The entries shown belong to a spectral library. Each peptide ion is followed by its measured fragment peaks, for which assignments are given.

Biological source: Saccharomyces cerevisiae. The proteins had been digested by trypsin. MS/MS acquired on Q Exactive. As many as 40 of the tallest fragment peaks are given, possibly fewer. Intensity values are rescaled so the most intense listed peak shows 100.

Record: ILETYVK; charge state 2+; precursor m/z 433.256
69.0705 3
70.0656 9
72.0813 13 immonium V
74.0606 2 immonium T
84.0448 3 immonium E-H2O
84.0811 10 immonium K-NH3
86.0968 100 immonium L/I
97.4860 1
98.9844 13
101.0712 1
110.0714 4
120.0805 13
129.1021 9 y1-H2O+
130.0861 4 y1-NH3+
136.0754 6 immonium Y
147.1125 7 y1+
175.1187 3
185.1641 2
187.1443 2
195.1126 1
197.1279 4
199.1800 52 a2+
204.1333 5
207.1125 12
208.9530 2
210.9492 3
227.1749 16 b2+
246.1808 4 y2+
260.1231 11
268.1646 1
275.1698 3
322.1869 4
344.1443 8
374.1548 4
376.1507 3
422.2391 14
510.2917 4 y4+
552.2414 2
639.3329 8 y5+
752.4186 8 y6+
Assignment confidence: 0.99

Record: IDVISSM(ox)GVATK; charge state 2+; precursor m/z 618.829
86.0969 100 immonium L/I
101.0714 14
102.0552 11
110.0715 6
120.0811 7
129.1022 55 y1-H2O+
130.0864 21 y1-NH3+
136.0755 18
147.1128 39 y1+
175.0864 7
175.1185 13
183.1123 6
185.1645 26
187.1442 12
201.1230 23 a2+
213.0871 13
215.1388 14
229.1178 72 b2+
260.1966 76
300.1929 13 a3+
319.1970 20 y3+
324.1190 12
328.1861 45 b3+
342.1296 37
360.1403 80
371.2292 12
389.2395 13
427.2181 6
455.2119 7
473.2266 7
490.2856 18
583.3027 13
601.3176 90
709.3517 20 y7+
732.3889 43 y8-CH4SO+
796.3865 65 y8+
845.4667 24 y9-CH4SO+
909.4724 39 y9+
944.5334 6 y10-CH4SO+
1008.5305 13 y10+
Assignment confidence: 0.99

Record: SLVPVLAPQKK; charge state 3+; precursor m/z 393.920
84.0449 9 immonium Q-NH3
84.0812 38 immonium K-NH3
86.0969 100 immonium L/I
87.0555 6
101.0711 8 immonium Q
107.0494 17
110.0716 5
120.0808 18
129.1022 23 y1-H2O+
130.0863 16 y1-NH3+
136.0756 23
143.1180 5
145.0605 9
147.0439 7
147.1125 30 y1+
169.1332 31 VP-CO internal
173.1283 48 a2+
187.1437 27
197.1281 21 VP internal
199.1801 4
201.1230 28 b2+
219.1486 7
226.1185 7 PQ internal
240.1342 6
242.1492 4 y4-NH3++
257.1603 6 QK internal
258.1439 8
275.1705 4
275.2069 5 y2+
310.2125 5 LVP internal
354.2120 6 PQK internal
360.1440 5
388.2543 7
440.7827 12 y8++
452.1680 5
461.1745 9
500.3179 21 y4+
571.3533 9 y5+
684.4384 19 y6+
783.5104 10 y7+
Assignment confidence: 0.99